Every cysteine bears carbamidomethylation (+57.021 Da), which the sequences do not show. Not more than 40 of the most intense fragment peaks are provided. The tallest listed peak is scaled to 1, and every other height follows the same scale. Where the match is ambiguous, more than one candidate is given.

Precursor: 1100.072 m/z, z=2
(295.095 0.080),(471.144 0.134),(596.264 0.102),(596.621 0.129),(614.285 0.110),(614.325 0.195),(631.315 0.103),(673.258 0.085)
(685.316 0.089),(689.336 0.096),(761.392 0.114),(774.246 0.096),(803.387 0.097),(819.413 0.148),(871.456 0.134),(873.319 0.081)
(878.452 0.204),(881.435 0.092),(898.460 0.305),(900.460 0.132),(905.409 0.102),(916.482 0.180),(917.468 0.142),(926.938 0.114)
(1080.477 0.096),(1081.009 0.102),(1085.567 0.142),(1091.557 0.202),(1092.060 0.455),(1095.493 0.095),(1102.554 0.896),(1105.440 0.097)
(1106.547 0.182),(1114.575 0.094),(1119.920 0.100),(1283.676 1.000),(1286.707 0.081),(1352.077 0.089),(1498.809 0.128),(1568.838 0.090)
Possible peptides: {"QNSTTVATLPTPLNFPEVNR": 0.90}
PTMs: none | Molecular formula: C96H155N27O32 | Explained intensity: 44% | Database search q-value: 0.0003 | Neutral mass: 2198.129 Da | Order not shown by the fragments: Q1-V6, A7-T8, P10-T11, P12-N14, P16-R20
Peak identities:
  614.285 b6-NH3
  614.325 y5
  685.316 b7-NH3
  761.392 y6
  803.387 b8
  898.460 b9-H2O
  916.482 b9
  1085.567 y9
  1091.557 precursor-NH3++
  1092.060 precursor-NH3++ isotope
  1114.575 b11
  1283.676 y11
  1568.838 y14

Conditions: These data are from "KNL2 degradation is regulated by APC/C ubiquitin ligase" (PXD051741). The origin of the sample is Arabidopsis thaliana. Sample conditions: extract: IgG bead affinity purification, in-gel tryptic digest. The proteins were cleaved with trypsin. MS/MS acquired on maXis.